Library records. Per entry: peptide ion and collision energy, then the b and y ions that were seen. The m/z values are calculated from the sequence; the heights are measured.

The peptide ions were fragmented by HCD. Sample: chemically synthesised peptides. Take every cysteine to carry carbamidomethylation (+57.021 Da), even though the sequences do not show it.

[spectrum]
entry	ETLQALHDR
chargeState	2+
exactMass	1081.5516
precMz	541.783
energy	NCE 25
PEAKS
175.119(26) y1
231.098(28) b2
290.146(29) y2
306.167(2) y5++
344.182(7) b3
370.196(21) y6++
397.214(1) b7++
426.738(89) y7++
427.205(64) y3
472.240(10) b4
477.262(35) y8++
540.289(66) y4
543.277(13) b5
611.326(100) y5
656.361(5) b6
739.385(59) y6
793.420(7) b7
852.469(27) y7
908.447(9) b8
953.516(1) y8

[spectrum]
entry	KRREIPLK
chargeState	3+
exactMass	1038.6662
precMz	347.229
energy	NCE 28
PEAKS
147.113(37) y1
221.156(6) b3++
260.197(3) y2
285.677(33) b4++
342.219(53) b5++
357.250(6) y3
390.746(64) b6++
447.288(100) b7++
456.293(48) y7++
780.484(3) b6

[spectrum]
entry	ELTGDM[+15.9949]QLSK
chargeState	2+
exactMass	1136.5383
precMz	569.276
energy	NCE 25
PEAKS
147.113(12) y1
234.145(37) y2
243.134(22) b2
344.182(4) b3
347.229(8) y3
369.179(1) y6++
397.689(6) y7++
448.213(100) y8++
475.287(7) y4
504.755(6) y9++
516.230(1) b5
622.323(14) y5
663.265(1) b6
737.350(15) y6
791.324(1) b7
794.371(54) y7
895.419(69) y8
904.408(2) b8
991.440(1) b9
1008.503(1) y9

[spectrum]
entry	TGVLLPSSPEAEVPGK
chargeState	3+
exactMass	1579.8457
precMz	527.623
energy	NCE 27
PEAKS
147.113(15) y1
159.076(72) b2
258.145(100) b3
301.187(59) y3
371.229(28) b4
400.255(11) y4
413.719(29) y8++
484.313(21) b5
529.298(10) y5
549.277(61) y11++
600.335(29) y6
605.819(20) y12++
729.378(19) y7
826.430(6) y8
1097.547(25) y11

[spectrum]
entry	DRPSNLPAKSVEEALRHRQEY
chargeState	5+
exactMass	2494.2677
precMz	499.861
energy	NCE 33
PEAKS
182.081(17) y1
272.135(9) b2
285.635(3) b5++
342.177(3) b6++
358.193(1) y8+++
366.675(1) y5++
369.188(1) b3
389.216(1) b11+++
426.222(1) b8++
444.725(1) y6++
456.220(7) b4
477.244(1) y11+++
490.270(1) b9++
501.267(3) y7++
533.786(2) b10++
536.786(13) y8++
548.953(10) y13+++
570.263(100) b5
572.632(9) y14+++
583.320(1) b11++
595.283(1) y4
601.307(18) y9++
604.983(76) y15+++
642.678(1) y16+++
665.829(11) y10++
683.347(5) b6
715.363(8) y11++
732.342(2) y5
758.879(39) y12++
822.926(24) y13++
851.437(1) b8
858.445(21) y14++
906.971(1) y15++